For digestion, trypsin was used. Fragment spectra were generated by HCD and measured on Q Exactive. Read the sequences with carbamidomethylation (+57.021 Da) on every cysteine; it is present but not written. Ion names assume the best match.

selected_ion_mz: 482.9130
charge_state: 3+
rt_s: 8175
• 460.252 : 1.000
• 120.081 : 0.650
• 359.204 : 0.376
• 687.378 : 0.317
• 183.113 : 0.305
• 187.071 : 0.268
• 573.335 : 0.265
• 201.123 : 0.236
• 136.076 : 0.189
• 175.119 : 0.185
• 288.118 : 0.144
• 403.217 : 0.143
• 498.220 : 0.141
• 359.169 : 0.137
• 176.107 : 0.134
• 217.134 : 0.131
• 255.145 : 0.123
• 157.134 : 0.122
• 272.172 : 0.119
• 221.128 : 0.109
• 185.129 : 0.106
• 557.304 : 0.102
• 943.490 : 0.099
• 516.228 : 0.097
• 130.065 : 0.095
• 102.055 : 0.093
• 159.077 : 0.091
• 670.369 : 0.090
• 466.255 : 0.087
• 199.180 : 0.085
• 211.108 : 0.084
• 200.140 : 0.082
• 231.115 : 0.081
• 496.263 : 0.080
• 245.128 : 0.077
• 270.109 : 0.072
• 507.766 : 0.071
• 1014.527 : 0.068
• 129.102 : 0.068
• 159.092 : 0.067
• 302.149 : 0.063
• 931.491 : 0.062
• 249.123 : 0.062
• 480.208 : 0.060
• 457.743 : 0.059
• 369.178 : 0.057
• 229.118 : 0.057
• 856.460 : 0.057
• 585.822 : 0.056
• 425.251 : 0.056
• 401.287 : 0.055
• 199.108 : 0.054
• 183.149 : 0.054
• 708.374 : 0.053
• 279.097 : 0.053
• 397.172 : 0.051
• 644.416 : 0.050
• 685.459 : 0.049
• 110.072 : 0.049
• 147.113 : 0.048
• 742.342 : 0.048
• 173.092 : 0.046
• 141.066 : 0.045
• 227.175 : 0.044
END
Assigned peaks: 102.055 = a1 | 120.081 = imm F | 159.077 = GE-CO internal | 175.119 = y1 | 187.071 = GE internal | 199.108 = TP internal | 201.123 = a2 | 211.108 = b2-H2O | 217.134 = PF-CO internal | 229.118 = b2 | 245.128 = PF internal | 255.145 = y2-NH3 | 270.109 = GET-H2O internal | 272.172 = y2 | 288.118 = GET internal | 359.169 = PFN internal | 359.204 = y3 | 397.172 = b4-H2O | 457.743 = y8-NH3²⁺ | 460.252 = y4 | 466.255 = y8²⁺ | 498.220 = b5-H2O | 507.766 = y9-H2O²⁺ | 516.228 = b5 | 573.335 = y5 | 687.378 = y6 | 742.342 = b7-H2O | 931.491 = y8 | 1014.527 = y9-H2O
Top hit: EVGETPFNLTSPR
Posterior probability: 98%
Modifications: none
Monoisotopic mass: 1445.7151 Da
Cleavages seen: 8 of 12
Order not shown by the fragments: E1-V2, G3-T5, P6-F7